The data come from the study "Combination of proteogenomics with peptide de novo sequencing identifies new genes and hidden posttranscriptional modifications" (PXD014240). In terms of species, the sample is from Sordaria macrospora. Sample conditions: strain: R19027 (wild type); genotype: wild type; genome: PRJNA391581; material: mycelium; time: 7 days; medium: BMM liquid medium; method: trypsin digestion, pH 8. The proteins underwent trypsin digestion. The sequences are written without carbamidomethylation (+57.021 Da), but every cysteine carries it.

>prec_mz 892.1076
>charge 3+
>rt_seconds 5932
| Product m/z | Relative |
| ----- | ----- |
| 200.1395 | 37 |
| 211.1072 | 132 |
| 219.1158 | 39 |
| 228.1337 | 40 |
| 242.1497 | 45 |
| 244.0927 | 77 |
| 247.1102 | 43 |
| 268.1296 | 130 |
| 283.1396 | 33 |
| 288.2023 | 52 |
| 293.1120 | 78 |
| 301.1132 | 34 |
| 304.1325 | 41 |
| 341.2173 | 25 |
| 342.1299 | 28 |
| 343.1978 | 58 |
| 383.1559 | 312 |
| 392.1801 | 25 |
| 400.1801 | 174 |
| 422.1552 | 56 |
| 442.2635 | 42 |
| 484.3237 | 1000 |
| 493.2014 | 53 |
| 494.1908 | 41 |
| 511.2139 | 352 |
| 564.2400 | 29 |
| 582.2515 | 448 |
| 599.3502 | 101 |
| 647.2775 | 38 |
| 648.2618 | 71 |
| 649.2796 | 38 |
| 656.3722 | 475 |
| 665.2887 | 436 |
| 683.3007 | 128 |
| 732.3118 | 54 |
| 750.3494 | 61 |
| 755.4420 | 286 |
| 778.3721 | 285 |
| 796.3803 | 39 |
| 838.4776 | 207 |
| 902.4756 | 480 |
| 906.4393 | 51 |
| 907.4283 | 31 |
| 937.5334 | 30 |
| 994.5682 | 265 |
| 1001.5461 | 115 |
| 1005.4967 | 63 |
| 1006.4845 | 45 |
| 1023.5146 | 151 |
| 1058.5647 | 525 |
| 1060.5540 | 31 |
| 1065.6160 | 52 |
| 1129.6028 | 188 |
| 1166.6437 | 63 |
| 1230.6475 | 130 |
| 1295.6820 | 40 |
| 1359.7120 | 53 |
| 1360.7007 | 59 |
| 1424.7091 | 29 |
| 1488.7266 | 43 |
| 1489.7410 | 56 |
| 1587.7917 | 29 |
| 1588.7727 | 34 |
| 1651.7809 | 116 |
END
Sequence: unassigned
Precursor neutral mass: 2673.301 Da